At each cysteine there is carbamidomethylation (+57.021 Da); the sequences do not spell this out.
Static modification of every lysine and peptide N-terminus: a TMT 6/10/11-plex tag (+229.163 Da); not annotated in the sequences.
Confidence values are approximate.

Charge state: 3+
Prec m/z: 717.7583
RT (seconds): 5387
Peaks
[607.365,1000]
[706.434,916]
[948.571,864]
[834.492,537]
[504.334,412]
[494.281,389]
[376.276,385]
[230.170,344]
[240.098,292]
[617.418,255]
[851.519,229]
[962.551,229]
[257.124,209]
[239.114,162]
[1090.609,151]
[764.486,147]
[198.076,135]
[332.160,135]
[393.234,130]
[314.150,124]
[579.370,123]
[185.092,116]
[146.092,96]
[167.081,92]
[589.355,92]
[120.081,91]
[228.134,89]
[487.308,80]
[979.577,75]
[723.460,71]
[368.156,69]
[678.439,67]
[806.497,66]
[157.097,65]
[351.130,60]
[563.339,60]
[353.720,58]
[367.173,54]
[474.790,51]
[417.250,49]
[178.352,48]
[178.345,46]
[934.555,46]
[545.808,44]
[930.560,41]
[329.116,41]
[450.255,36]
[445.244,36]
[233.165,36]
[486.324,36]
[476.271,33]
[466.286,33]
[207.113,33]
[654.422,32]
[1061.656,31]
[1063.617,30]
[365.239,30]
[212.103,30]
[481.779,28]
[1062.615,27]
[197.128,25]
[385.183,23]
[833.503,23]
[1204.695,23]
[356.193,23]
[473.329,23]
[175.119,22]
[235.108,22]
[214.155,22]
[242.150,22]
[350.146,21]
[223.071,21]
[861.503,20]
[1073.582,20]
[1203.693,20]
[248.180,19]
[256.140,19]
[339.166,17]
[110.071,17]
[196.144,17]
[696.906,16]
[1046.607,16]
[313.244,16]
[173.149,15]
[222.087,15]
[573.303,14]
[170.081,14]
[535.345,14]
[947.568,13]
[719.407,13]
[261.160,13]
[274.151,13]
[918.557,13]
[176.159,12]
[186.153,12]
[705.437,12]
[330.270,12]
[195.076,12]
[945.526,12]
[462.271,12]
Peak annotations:
y1 376.28
y2 504.33
y3 617.42
y4 764.49
y5 851.52
y6 948.57
y6++ 474.79
y7 1061.66
b1 393.23
b2 494.28
b3 607.37
b4 706.43
b5 834.49
b6 962.55
b7 1090.61
b8 1203.69
y2-H2O 486.32
y2-NH3 487.31
y5-H2O 833.50
y6-H2O 930.56
b2-H2O 476.27
b3-H2O 589.36
b6-NH3 945.53
b7-NH3 1073.58
a1 365.24
a2 466.29
a3 579.37
a4 678.44
a5 806.50
a6 934.56
a7 1062.62
int(PS-CO) 157.10
int(PS-H2O) 167.08
int(PS) 185.09
int(SF-CO) 207.11
int(QI-CO) 214.16
int(VQ) 228.13
int(FL-CO) 233.17
int(SF) 235.11
int(QI) 242.15
int(QQ) 257.12
int(FL) 261.16
int(PSF-H2O) 314.15
int(PSF) 332.16
int(VQQ) 356.19
int(QQQ) 385.18
int(IPSF) 445.24
int(PSFLQ) 573.30
imm F 120.08
whole tag 230.17
a7 iso1 1063.62
b8 iso1 1204.70
Peptide: YTIVQQQIPSFLQK
Match confidence: very strong, 99%
Formula: C95[13C]8H165N21[15N]2O26; Monoisotopic mass: 2150.2505 Da; Mass error: +1.2 ppm; Bonds covered: 13 of 13; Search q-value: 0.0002; Taxon: Homo sapiens; Neutral mass: 2150.253 Da; Residues the ladder does not order: none

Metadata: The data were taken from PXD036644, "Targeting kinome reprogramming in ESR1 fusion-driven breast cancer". Organisms in this study: Homo sapiens and Mus musculus. Experimental condition: material: patient-derived xenograft tumor; clinical group: ER-positive breast cancer; fraction: 05. The proteins had been digested by trypsin. The spectra come from LTQ Orbitrap, and fragmentation was by HCD.